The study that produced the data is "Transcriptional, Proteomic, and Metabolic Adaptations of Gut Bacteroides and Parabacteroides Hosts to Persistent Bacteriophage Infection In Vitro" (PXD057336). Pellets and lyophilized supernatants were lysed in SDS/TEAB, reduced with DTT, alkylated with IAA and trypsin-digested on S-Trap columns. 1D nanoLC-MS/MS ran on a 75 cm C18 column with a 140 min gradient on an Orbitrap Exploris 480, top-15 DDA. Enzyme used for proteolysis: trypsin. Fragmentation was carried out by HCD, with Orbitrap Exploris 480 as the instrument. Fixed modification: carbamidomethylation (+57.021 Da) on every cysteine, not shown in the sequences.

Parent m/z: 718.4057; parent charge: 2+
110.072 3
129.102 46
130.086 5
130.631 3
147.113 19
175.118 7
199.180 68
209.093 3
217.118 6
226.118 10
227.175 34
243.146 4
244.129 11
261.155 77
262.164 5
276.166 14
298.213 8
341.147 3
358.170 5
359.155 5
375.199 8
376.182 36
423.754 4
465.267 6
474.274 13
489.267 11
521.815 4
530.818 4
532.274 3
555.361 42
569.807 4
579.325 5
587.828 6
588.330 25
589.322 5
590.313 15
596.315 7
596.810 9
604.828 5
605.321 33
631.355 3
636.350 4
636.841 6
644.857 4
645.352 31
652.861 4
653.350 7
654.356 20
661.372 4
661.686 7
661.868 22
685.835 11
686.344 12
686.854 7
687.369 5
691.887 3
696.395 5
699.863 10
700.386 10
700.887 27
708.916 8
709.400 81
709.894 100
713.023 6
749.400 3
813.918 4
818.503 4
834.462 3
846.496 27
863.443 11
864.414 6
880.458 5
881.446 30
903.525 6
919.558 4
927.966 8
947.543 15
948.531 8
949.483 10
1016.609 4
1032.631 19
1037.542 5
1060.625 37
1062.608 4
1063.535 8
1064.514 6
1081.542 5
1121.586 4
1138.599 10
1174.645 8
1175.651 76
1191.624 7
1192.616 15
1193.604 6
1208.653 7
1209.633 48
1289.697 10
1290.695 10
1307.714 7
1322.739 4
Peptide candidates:
- IIATRPGHTIN(deam)NK | near certain, 99%
Modifications: deamidation on N11
Chemical formula: C62H106N20O19
Calculated mass: 1434.7943 Da
Share of listed intensity explained: 76%
Bond coverage: 10 of 12
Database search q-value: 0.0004
Observed mass: 1434.797 Da
Residues whose order the peaks leave open: P6-H8
Fragment ions:
y1: 147.113
y2: 261.155
y3: 376.182
y4: 489.267
y5: 590.313
y8: 881.446
y9: 1037.542
y10: 1138.599
y10++: 569.807
y11: 1209.633
y11++: 605.321
y12++: 661.868
b2: 227.175
b3: 298.213
b5: 555.361
b8: 846.496
b8++: 423.754
b9: 947.543
b9++: 474.274
b10: 1060.625
b10++: 530.818
b11: 1175.651
b11++: 588.330
b12: 1289.697
b12++: 645.352
y1-H2O: 129.102
y1-NH3: 130.086
y2-H2O: 243.146
y2-NH3: 244.129
y3-H2O: 358.170
y3-NH3: 359.155
y8-H2O: 863.443
y8-NH3: 864.414
y11-H2O: 1191.624
y11-NH3: 1192.616
y11-H2O++: 596.315
y11-NH3++: 596.810
y12-H2O++: 652.861
y12-NH3++: 653.350
b9-H2O++: 465.267
b10-H2O++: 521.815
b11-H2O++: 579.325
b12-H2O++: 636.350
b12-NH3++: 636.841
a2: 199.180
a8: 818.503
a10: 1032.631
parent-H2O++: 709.400
parent-NH3++: 709.894
immonium H: 110.072
b12 13C: 1290.695